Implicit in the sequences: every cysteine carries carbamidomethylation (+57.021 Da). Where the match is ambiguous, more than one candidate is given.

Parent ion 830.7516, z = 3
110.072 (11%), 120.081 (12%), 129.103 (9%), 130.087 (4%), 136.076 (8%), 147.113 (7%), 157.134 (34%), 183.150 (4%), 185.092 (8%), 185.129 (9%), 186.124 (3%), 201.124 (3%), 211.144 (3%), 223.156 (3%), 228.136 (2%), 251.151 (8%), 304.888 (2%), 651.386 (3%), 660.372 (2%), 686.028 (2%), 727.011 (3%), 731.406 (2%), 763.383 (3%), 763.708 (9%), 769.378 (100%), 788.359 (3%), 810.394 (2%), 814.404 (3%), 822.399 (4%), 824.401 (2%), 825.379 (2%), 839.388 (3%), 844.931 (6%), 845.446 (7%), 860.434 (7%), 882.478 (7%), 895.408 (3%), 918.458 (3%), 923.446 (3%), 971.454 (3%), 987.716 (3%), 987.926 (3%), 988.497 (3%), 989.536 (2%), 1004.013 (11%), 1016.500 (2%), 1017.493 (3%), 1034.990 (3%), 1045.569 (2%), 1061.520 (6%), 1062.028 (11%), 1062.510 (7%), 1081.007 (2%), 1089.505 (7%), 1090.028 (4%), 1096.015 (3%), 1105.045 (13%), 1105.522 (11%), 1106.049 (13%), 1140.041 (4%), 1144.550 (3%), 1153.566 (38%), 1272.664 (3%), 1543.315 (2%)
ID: AIPSDGNFAMRASALQEALERDK - high
Molecular formula: C105H172N32O36S
Intensity explained: 63%
Precursor neutral mass: 2489.233 Da
Assigned peaks: 120.081 (imm(F)) | 129.103 (y1-18) | 130.087 (y1-17) | 147.113 (y1) | 157.134 (a2) | 185.129 (b2) | 660.372 (y5) | 731.406 (y6) | 769.378 (y21(3+)) | 844.931 (y15(2+)) | 860.434 (y7) | 918.458 (y16(2+)) | 988.497 (y8) | 1004.013 (y18(2+)) | 1061.520 (y19(2+)) | 1062.028 (y19(2+) isotope) | 1096.015 (y20-18(2+)) | 1105.045 (y20(2+)) | 1106.049 (b21-18(2+)) | 1144.550 (y21-18(2+)) | 1153.566 (y21(2+))

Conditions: The sample comes from Homo sapiens. Sample details: method: Q Exactive, LC-MS/MS. The protein sample was treated with trypsin for digestion. Dissociation method: HCD.